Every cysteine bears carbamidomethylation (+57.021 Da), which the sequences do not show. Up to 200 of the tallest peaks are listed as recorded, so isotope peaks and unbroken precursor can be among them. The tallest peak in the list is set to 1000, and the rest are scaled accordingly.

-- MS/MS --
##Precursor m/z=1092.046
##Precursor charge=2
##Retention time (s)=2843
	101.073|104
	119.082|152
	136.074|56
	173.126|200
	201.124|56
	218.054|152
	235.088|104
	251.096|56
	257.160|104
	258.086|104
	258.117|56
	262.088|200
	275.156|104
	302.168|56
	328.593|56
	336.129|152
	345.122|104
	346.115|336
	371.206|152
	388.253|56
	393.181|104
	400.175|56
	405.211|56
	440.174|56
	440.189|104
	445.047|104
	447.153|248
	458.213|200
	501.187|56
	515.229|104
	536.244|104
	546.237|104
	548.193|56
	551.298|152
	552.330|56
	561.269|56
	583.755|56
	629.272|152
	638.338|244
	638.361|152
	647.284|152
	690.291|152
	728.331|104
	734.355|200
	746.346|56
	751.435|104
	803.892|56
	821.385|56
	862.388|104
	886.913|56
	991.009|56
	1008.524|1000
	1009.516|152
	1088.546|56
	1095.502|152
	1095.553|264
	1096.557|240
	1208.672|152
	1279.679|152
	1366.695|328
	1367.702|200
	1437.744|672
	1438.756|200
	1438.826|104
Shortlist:
#1 TVTCGQVASALSPCISYLQK [0.99]
Formula: C93H155N25O31S2; Share of listed intensity explained: 61%; Bonds covered: 11 of 19; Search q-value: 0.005; Observed mass: 2182.077 Da; Termini: one end was not made by the enzyme; Order not fixed by the main ion series: T1-V2, C4-Q6, A10-L11, P13-C14, S16-Y17, L18-K20
What each peak is: 388.25: y3, 638.36: y5, 751.44: y6, 1008.52: y8, 1095.55: y9, 1279.68: y11, 1366.70: y12, 1437.74: y13, 201.12: b2, 302.17: b3, 647.28: b6, 746.35: b7, 1088.55: b11, 257.16: y2-H2O, 629.27: b6-H2O, 728.33: b7-H2O, 173.13: a2, 262.09: internal TC, 345.12: internal SPC, 346.12: internal CGQ, 405.21: internal YLQ, 458.21: internal LSPC, 734.36: internal PCISYL, 101.07: imm(Q), 136.07: imm(Y), 1009.52: y8 isotope, 1096.56: y9 isotope, 1367.70: y12 isotope, 1438.76: y13 isotope

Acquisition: The sample comes from Vitis vinifera. Recorded for this sample: material: leaf apoplastic fluid; extract: apoplastic proteins, methanol/ammonium acetate precipitated, in-gel trypsin digest. Digestion: trypsin. Mass spectrometer used: TripleTOF 6600.